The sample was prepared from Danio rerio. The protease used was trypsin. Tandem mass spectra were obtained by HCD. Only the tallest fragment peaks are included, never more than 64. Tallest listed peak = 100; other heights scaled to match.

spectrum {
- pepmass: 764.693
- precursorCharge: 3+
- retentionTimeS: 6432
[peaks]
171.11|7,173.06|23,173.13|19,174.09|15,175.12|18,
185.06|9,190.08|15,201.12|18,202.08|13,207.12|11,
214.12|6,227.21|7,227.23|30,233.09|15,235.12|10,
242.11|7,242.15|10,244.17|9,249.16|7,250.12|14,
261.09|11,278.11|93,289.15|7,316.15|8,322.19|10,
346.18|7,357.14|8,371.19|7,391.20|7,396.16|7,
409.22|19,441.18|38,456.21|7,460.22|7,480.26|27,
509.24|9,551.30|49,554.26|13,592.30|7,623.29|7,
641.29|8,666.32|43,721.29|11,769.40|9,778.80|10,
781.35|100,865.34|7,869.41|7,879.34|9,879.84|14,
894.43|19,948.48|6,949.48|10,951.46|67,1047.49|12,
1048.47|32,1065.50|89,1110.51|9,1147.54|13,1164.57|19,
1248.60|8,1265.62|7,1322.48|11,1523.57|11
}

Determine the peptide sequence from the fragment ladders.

Given a precursor m/z of 764.693 and a charge of 3+, the neutral mass equals 2291.057 Da.

The y series is read from the C-terminus and starts from water plus a proton (19.018):
y1 175.12: +156.10 = R
y2 322.19: +147.07 = F
y3 409.22: +87.03 = S
y4 480.26: +71.04 = A
y5 551.30: +71.04 = A
y6 666.32: +115.02 = D
y7 781.35: +115.03 = D
y8 894.43: +113.08 = L/I
y9 951.46: +57.03 = G
y10 1065.50: +114.04 = N
y11 1164.57: +99.07 = V
y12 1265.62: +101.05 = T
Spacing between the final y ion and MH+: 1026.44 = an open gap

b series (read from the N-terminus; start 1.007, a proton):
b2 278.11: +277.10 = a gap that may be N + Y (this step gives no order)
b3 441.18: +163.07 = Y
b4 554.26: +113.08 = L/I
b5 641.29: +87.03 = S
b7 869.41: +228.12 = a gap that may be D + L/I, or E + V (this step gives no order)

Across the two ladders, b 869.41 to the complement of y 1265.62: 158.04 = an open gap

These singly charged ions give only part of the sequence: [gap 277.10]YLS[gap 228.12][gap 158.04]TVNGLDDAASFR. Mass does not tell L from I, so L stands for either.

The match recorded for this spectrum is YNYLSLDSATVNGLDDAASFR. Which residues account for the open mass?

- YN: calculated 277.106, observed 277.10
- LD: calculated 228.111, observed 228.12
- SA: calculated 158.069, observed 158.04
The peptide's calculated mass is 2291.071 Da.

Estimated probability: 90%
What each peak is: 171.11 = GL internal; 173.13 = LS-CO internal; 175.12 = y1; 201.12 = LS internal; 214.12 = VN internal; 250.12 = a2; 261.09 = b2-NH3; 278.11 = b2; 316.15 = SLD internal; 322.19 = y2; 391.20 = NYL internal; 409.22 = y3; 441.18 = b3; 480.26 = y4; 551.30 = y5; 554.26 = b4; 623.29 = b5-H2O; 641.29 = b5; 666.32 = y6; 781.35 = y7; 869.41 = b7; 894.43 = y8; 951.46 = y9; 1047.49 = y10-H2O; 1048.47 = y10-NH3; 1065.50 = y10; 1110.51 = b10-H2O; 1147.54 = y11-NH3; 1164.57 = y11; 1248.60 = y12-NH3; 1265.62 = y12